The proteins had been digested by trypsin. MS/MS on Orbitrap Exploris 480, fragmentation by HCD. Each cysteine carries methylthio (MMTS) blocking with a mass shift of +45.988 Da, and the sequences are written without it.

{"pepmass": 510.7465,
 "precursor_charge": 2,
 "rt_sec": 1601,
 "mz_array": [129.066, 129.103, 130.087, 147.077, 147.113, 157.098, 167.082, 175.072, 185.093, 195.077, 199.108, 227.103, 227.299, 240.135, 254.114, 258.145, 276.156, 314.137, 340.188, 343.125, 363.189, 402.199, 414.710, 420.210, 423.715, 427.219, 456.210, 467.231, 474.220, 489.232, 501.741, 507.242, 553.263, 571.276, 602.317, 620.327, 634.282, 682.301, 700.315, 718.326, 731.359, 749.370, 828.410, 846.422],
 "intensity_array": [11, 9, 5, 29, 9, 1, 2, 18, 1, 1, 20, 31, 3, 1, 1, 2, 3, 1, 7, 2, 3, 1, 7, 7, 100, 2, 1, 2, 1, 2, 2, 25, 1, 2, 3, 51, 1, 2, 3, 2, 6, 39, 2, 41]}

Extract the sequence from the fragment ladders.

The uncharged mass of the precursor at m/z 510.7465 (2+) is 1019.478 Da.

y ladder as read from the C-terminus, with water plus a proton (19.018) as the base:
y1 147.113: +128.095 = K
y2 276.156: +129.043 = E
y3 363.189: +87.033 = S
y4 420.210: +57.021 = G
y5 507.242: +87.032 = S
y6 620.327: +113.085 = L/I
y7 749.370: +129.043 = E
y8 846.422: +97.052 = P
Delta mass, final y ion to intact peptide (MH+): 174.06 = a gap consistent with S + S

Reading, N- to C-terminus: [gap 174.06]PELSGSEK (unresolved stretches are given as masses). Read L as L or I.

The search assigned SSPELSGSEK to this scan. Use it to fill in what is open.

174.06: SS, 174.064 by calculation
Whole peptide: calculated 1019.477 Da, measured 1019.478.

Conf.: very strong, 99%
Fragment ions: y1-H2O 129.103, y1-NH3 130.087, a2 147.077, y1 147.113, internal SP-CO 157.098, internal SP-H2O 167.082, b2 175.072, internal SP 185.093, internal PE-CO 199.108, internal PE 227.103, b3-H2O 254.114, y2-H2O 258.145, y2 276.156, internal SPE 314.137, internal PEL 340.188, y3 363.189, y4-H2O 402.199, y8-H2O++ 414.710, y4 420.210, y8++ 423.715, internal SPEL 427.219, y9++ 467.231, y5-H2O 489.232, p-H2O++ 501.741, y5 507.242, internal PELSGS 571.276, y6-H2O 602.317, y6 620.327, y7-H2O 731.359, y7 749.370, y8-H2O 828.410, y8 846.422